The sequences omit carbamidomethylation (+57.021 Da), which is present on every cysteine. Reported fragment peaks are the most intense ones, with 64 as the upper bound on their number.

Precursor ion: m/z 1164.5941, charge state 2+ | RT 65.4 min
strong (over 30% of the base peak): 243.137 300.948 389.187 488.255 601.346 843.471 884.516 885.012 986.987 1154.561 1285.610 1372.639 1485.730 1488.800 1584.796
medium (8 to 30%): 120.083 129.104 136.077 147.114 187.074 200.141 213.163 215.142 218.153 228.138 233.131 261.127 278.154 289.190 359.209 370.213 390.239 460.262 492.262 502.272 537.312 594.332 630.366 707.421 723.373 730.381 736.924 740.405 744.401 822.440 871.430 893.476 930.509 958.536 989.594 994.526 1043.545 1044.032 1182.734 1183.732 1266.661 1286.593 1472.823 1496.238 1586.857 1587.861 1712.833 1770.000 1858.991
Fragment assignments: y1 +K at 147.114, y2 +A at 218.153, y3 +A at 289.190, y4 +T at 390.239, y5 +F at 537.312, y6 +G at 594.332, y7 +L at 707.421, y8 +D at 822.440, y9 +A at 893.476, y10 +T at 994.526, y11 +C at 1154.561, y12 +M at 1285.610, y13 +S at 1372.639, y14 +L at 1485.730, y15 +V at 1584.796, y16 +Q at 1712.833, y18++ +PY at 986.987, y19++ +L at 1043.545, b2 +LE at 243.137, b6 at 744.401, b7 +V at 843.471, y1-H2O at 129.104, y2-H2O at 200.141, a2 at 215.142, internal AD at 187.074, internal VL at 213.163, internal QV at 228.138, internal PY-CO at 233.131, internal PY at 261.127, internal PYQ at 389.187, internal PYQV at 488.255, internal LPYQ at 502.272, internal PYQVL at 601.346, imm(F) at 120.083, imm(Y) at 136.077
Sequence: LELPYQVLSMCTADLGFTAAK (0.90)
PTMs: only the fixed ones | Elemental formula: C104H166N24O32S2 | Mass error: +8.4 ppm | Share of listed intensity explained: 64% | Cleavages seen: 18 of 20 | Taxon: Brochothrix thermosphacta | Order not fixed by the main ion series: L1-E2, P4-Y5

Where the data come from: For digestion, trypsin was used. The measurements used Q Exactive HF-X as the mass spectrometer and HCD for fragmentation.